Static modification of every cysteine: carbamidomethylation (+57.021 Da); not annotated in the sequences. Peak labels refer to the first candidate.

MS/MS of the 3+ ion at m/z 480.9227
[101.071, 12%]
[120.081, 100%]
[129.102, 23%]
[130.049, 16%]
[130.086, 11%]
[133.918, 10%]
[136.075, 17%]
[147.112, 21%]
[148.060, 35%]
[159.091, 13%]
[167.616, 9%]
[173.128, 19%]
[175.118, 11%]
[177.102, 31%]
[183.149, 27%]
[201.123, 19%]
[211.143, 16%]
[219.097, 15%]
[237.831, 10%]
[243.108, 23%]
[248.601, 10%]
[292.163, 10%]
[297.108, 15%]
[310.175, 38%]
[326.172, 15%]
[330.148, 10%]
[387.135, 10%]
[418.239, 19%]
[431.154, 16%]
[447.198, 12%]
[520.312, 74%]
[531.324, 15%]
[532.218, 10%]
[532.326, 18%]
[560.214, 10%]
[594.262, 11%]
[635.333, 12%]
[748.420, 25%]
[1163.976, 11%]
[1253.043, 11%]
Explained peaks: 147.112 is y1, 310.175 is y2, 520.312 is y4, 635.333 is y5, 748.420 is y6, 447.198 is b4, 594.262 is b5, 129.102 is y1-H2O, 130.086 is y1-NH3, 292.163 is y2-H2O, 177.102 is a2, 183.149 is int(PI-CO), 211.143 is int(PI), 243.108 is int(NQ), 326.172 is int(LDP), 101.071 is imm. Q, 120.081 is imm. F, 136.075 is imm. Y
Possible peptides:
* GFNQFVLDPIYK, probability 99%
Chemical formula: C70H101N15O18
Calculated mass: 1439.7449 Da
Precursor mass error: +0.9 ppm
Matched intensity: 61%
Bond coverage: 7 of 11
Source protein: Translation elongation factor 2-like (LOC116294198, A0A6P8HY58)
Location: 271-282
Residues whose order the peaks leave open: G1-Q4, P9-I10

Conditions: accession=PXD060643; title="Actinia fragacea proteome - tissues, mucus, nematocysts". The specimen is from Actinia fragacea. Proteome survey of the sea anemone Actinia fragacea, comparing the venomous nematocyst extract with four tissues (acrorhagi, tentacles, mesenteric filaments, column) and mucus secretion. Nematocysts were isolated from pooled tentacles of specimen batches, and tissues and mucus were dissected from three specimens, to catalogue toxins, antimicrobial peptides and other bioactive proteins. Sample conditions: material: nematocysts; extract: SDT buffer protein extract, trypsin digest. Proteolysis was carried out with trypsin. Spectra were acquired on Q Exactive HF.